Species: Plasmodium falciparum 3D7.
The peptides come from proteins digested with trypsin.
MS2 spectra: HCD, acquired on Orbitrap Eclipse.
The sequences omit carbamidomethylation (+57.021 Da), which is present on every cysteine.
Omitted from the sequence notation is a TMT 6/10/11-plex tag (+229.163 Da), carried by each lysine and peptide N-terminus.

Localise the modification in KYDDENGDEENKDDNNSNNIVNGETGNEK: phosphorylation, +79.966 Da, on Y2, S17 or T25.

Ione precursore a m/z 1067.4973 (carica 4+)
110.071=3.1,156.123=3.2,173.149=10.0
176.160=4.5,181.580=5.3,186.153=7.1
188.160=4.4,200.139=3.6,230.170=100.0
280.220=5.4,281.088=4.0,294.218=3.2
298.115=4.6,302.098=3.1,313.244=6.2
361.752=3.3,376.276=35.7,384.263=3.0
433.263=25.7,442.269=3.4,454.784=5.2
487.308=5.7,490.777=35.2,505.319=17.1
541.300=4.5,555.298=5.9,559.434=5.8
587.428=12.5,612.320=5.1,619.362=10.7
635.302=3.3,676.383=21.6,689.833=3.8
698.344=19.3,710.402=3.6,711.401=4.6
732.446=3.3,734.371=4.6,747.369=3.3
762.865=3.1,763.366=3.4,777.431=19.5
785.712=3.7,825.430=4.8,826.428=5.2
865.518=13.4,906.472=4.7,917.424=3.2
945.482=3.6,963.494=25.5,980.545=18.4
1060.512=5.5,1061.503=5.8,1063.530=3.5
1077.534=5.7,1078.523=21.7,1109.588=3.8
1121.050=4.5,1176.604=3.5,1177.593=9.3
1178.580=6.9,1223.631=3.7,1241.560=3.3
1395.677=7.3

y5 at 777.431, y7 at 963.494 and y8 at 1077.534 can be matched with the modification on S17, but not with it on T25. Putting the modification on S17 matches b3(2+) at 433.263, b4(2+) at 490.777 and b8(2+) at 698.344; putting it on Y2 does not. site: S17 | peptide: KYDDENGDEENKDDNNS(ph)NNIVNGETGNEK.

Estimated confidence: 99%
Assigned peaks: 376.28 -> y1, 505.32 -> y2, 619.36 -> y3, 676.38 -> y4, 777.43 -> y5, 906.47 -> y6, 963.49 -> y7, 1077.53 -> y8, 1176.60 -> y9, 587.43 -> b1, 294.22 -> b1(2+), 865.52 -> b3, 433.26 -> b3(2+), 980.55 -> b4, 490.78 -> b4(2+), 1109.59 -> b5, 555.30 -> b5(2+), 1223.63 -> b6, 612.32 -> b6(2+), 1395.68 -> b8, 698.34 -> b8(2+), 762.87 -> b9(2+), 747.37 -> b13(3+), 785.71 -> b14(3+), 487.31 -> y2-18, 945.48 -> y7-18, 1060.51 -> y8-17, 689.83 -> b8-17(2+), 559.43 -> a1, 302.10 -> internal GDE, 230.17 -> tag ion, 763.37 -> b9(2+)+i